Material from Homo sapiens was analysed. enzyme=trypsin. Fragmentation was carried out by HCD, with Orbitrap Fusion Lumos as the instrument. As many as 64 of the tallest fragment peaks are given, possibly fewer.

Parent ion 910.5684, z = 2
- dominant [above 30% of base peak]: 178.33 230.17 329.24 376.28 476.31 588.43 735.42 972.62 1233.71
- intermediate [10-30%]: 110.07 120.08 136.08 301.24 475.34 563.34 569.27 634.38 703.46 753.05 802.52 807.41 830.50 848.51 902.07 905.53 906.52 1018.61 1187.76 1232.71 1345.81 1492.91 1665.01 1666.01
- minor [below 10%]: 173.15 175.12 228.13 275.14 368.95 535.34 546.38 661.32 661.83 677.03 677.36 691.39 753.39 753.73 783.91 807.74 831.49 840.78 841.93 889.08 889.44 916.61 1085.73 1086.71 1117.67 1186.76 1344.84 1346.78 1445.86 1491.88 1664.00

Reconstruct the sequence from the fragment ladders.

Precursor m/z 910.5684, charge 2+, neutral mass 1819.122 Da.

For the y series, read from the C-terminus and start from water plus a proton (19.018):
y1 376.28: +357.26 = K(+229.16)
y2 475.34: +99.06 = V
y3 588.43: +113.09 = L/I
y4 703.46: +115.03 = D
y5 802.52: +99.06 = V
y7 972.62: +170.10 = a mass that would fit A + V, or G + L/I
y9 1186.76: +214.14 = a mass that would fit L/I + T
y11 1344.84: +158.08 = a mass that would fit A + S, or G + T
End of the y ladder to MH+: 475.29 = a mass that would fit F + V, after taking off the terminal +229.16

b-ion series, N-terminus onward, starting at 1.007 (a proton):
b1 329.24: +328.23 = V with the terminal +229.16
b2 476.31: +147.07 = F
b3 563.34: +87.03 = S
b4 634.38: +71.04 = A
b5 735.42: +101.04 = T
b6 848.51: +113.09 = L/I
b7 905.53: +57.02 = G
b8 1018.61: +113.08 = L/I
b9 1117.67: +99.06 = V
b10 1232.71: +115.04 = D
Between the last b ion and the whole peptide (MH+ - H2O): 569.41 = residues left unassigned

The matched peptide is (+229.16)-VFSATLGLVDIVK(+229.16), calculated mass 1819.122 Da. The ladders do not distinguish L from I.

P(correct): 0.99
Peak labels:
- 376.28: y1
- 475.34: y2
- 588.43: y3
- 703.46: y4
- 802.52: y5
- 972.62: y7
- 1186.76: y9
- 1344.84: y11
- 1491.88: y12
- 329.24: b1
- 476.31: b2
- 563.34: b3
- 634.38: b4
- 735.42: b5
- 848.51: b6
- 905.53: b7
- 1018.61: b8
- 1117.67: b9
- 1232.71: b10
- 830.50: b6-H2O
- 301.24: a1
- 535.34: a3
- 120.08: imm. F
- 230.17: intact tag
- 1233.71: b10 iso1